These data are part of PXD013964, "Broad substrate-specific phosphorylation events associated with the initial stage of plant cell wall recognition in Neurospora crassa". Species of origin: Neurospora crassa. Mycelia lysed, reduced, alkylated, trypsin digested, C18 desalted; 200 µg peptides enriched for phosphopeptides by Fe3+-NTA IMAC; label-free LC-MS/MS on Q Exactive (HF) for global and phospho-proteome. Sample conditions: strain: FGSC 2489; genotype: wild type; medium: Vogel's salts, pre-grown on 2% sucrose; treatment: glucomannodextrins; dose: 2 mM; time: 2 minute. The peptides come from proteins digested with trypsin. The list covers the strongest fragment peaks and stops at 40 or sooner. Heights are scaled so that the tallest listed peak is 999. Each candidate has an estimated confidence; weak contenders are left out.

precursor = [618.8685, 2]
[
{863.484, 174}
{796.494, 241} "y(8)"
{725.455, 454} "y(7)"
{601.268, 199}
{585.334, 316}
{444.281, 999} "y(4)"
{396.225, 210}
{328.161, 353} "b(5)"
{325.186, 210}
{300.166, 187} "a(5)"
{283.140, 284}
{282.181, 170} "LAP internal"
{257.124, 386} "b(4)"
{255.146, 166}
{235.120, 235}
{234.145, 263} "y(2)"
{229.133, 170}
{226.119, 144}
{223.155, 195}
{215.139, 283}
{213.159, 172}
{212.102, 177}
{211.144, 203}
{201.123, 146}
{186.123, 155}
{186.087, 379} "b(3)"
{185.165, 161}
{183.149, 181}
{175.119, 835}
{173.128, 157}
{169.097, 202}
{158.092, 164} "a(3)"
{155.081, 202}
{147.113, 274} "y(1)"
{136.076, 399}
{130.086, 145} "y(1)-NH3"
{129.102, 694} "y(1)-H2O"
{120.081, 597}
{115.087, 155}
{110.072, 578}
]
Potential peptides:
#1 AGGAALAPALPISK, probability 99%
Theoretical neutral mass: 1235.7238 Da
Precursor mass error: -1.1 ppm
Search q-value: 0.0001
From protein: ADF-H domain-containing protein (NCU00432, U9W3H7)
Position in protein: 586-599
Organism: Neurospora crassa
Precursor neutral mass: 1235.722 Da